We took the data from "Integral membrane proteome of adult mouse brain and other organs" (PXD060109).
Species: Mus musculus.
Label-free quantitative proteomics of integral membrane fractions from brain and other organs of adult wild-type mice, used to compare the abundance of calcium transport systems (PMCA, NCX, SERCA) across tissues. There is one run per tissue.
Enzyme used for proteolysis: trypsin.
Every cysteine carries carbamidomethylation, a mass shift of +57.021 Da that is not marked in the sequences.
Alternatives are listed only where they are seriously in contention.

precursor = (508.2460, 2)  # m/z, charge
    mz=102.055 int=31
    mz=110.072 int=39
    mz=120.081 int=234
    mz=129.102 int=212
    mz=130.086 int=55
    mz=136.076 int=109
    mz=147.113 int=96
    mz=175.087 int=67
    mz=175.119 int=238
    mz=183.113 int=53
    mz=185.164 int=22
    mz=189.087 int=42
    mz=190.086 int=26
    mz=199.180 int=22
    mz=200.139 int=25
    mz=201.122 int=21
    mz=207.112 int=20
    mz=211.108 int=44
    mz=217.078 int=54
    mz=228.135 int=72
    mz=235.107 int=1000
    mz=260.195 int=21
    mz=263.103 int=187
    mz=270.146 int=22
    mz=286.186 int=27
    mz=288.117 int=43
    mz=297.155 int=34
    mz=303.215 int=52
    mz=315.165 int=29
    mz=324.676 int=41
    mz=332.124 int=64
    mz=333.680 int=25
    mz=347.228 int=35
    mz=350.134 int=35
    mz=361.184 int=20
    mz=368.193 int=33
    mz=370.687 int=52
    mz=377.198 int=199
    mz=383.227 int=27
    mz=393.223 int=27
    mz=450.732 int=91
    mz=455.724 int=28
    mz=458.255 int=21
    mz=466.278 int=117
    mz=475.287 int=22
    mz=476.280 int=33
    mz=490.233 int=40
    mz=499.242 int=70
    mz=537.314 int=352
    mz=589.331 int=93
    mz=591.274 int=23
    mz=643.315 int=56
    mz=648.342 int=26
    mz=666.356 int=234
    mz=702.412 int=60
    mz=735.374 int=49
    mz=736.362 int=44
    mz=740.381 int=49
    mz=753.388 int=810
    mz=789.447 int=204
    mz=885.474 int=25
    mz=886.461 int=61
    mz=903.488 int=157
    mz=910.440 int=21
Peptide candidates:
- DFSEAYKR: 0.99
PTMs: none
Molecular formula: C45H66N12O15
Precursor error: +0.4 ppm
Matched intensity: 67%
Backbone bonds with an ion: 7 of 7
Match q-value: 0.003
Observed mass: 1014.477 Da
Order not shown by the fragments: none
Explained peaks: y1 = 175.119, y2 = 303.215, y3 = 466.278, y4 = 537.314, y5 = 666.356, y5(2+) = 333.680, y6 = 753.388, y6(2+) = 377.198, y7(2+) = 450.732, b2 = 263.103, b3 = 350.134, y2-NH3 = 286.186, y5-H2O = 648.342, y5-H2O(2+) = 324.676, y6-H2O = 735.374, y6-NH3 = 736.362, y6-H2O(2+) = 368.193, b3-H2O = 332.124, a2 = 235.107, precursor-H2O(2+) = 499.242, int. SEA = 288.117, E immonium = 102.055, F immonium = 120.081, Y immonium = 136.076